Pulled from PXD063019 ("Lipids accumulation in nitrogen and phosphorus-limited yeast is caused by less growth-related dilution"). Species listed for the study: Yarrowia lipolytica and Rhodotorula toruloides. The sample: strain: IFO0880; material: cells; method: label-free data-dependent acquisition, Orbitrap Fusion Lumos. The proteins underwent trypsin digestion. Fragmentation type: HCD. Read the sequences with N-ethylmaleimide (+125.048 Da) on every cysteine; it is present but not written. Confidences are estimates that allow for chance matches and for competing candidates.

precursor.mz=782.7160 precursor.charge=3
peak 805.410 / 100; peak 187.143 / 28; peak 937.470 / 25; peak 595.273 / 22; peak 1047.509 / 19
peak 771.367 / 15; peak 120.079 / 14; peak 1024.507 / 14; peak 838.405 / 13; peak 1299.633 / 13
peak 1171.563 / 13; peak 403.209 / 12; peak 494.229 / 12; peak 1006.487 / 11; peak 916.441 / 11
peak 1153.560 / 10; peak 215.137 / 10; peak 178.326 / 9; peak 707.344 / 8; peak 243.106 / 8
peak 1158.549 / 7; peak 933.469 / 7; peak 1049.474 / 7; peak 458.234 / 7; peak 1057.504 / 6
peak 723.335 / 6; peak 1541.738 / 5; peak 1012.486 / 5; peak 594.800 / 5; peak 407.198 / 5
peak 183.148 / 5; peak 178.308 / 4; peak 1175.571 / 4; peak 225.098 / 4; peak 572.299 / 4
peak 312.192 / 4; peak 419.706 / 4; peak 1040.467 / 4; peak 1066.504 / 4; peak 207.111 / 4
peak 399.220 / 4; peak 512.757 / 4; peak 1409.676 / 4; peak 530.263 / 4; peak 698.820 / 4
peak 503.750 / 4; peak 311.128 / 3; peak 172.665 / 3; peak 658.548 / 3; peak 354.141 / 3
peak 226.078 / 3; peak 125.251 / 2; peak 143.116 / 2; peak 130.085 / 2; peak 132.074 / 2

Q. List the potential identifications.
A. TLQQTHEVSFQNQPITSMEK
P(correct): 99%

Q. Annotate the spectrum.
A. 120.079 = immonium F, 130.085 = y1-NH3, 187.143 = a2, 215.137 = b2, 243.106 = int(QN), 312.192 = int(PIT), 399.220 = int(PITS), 403.209 = y7++, 407.198 = y3, 419.706 = b7++, 458.234 = y8-H2O++, 494.229 = y4, 503.750 = b9-H2O++, 512.757 = b9++, 530.263 = int(PITSM), 572.299 = b5, 595.273 = y5, 698.820 = b12-NH3++, 707.344 = b12++, 771.367 = b13++, 805.410 = y7, 838.405 = b7, 916.441 = y8-NH3, 933.469 = y8, 937.470 = b8, 1006.487 = b9-H2O, 1024.507 = b9, 1047.509 = y9, 1057.504 = y18-H2O++, 1066.504 = y18++, 1153.560 = b10-H2O, 1158.549 = y10-NH3, 1171.563 = b10, 1175.571 = y10, 1299.633 = b11, 1409.676 = y12, 1541.738 = b13

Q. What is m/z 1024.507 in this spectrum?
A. m/z 1024.507 is due to b9, that is, the first 9 residues (TLQQTHEVS), charge 1+.

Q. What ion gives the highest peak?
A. mz=805.410; ion=y7; description=the last 7 residues (PITSMEK), charge 1+

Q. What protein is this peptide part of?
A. Serine-threonine kinase receptor-associated protein (RHTO0S_15e03356g, A0A061BET8, Rhodotorula toruloides), residues 223 to 242 (other genes whose proteins hold it: 1).

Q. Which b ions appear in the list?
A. b2, b5, b7, b8, b9, b10, b11, b12 and b13.